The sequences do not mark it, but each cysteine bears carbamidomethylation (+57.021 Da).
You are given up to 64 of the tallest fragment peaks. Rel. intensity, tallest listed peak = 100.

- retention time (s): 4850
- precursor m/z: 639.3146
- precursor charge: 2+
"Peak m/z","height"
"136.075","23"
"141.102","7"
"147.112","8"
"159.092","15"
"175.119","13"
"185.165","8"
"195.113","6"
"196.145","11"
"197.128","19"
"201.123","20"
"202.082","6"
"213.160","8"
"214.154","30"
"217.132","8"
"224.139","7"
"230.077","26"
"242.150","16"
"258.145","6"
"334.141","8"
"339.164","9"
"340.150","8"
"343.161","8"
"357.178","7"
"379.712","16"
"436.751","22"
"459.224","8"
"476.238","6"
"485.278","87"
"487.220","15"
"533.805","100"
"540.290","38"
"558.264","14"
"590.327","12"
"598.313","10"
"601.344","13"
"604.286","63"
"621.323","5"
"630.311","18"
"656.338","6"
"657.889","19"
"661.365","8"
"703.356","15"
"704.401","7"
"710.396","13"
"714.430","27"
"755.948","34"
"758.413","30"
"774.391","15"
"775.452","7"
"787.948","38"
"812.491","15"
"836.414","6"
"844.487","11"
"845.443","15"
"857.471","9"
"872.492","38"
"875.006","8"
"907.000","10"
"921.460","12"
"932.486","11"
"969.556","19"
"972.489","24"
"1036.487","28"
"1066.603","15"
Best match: QIDFAVPANM(ox)R
Posterior probability: 99%
Modified residues: oxidation on M10 | Calculated mass: 1276.6234 Da | Error: -6.9 ppm | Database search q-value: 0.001 | Protein: Persulfide dioxygenase ETHE1, mitochondrial (Ethe1, A0A8C2LC08) | Taxon: Cricetulus griseus | Precursor neutral mass: 1276.615 Da | Residues whose order the peaks leave open: Q1-I2, P7-M10
Fragment matches:
| m/z | ion |
|---|---|
| 175.119 | y1 |
| 214.154 | a2 |
| 224.139 | b2-H2O |
| 242.150 | b2 |
| 334.141 | int. DFA |
| 339.164 | b3-H2O |
| 340.150 | b3-NH3 |
| 357.178 | b3 |
| 487.220 | b4-NH3 |
| 540.290 | y5-CH4SO |
| 604.286 | y5 |
| 630.311 | precursor-H2O^2 |
| 656.338 | b6-H2O |
| 703.356 | y6 |
| 710.396 | y7-CH4SO |
| 774.391 | y7 |
| 921.460 | y8 |
| 972.489 | y9-CH4SO |
| 1036.487 | y9 |

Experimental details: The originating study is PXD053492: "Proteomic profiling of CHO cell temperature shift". Source organism: Cricetulus griseus. Recorded for this sample: strain: CHO-K1 (monoclonal antibody producing); material: cells; medium: SFM-II; treatment: 37 °C (no shift). Proteolysis was carried out with trypsin. Which instrument and fragmentation? Orbitrap Eclipse and HCD.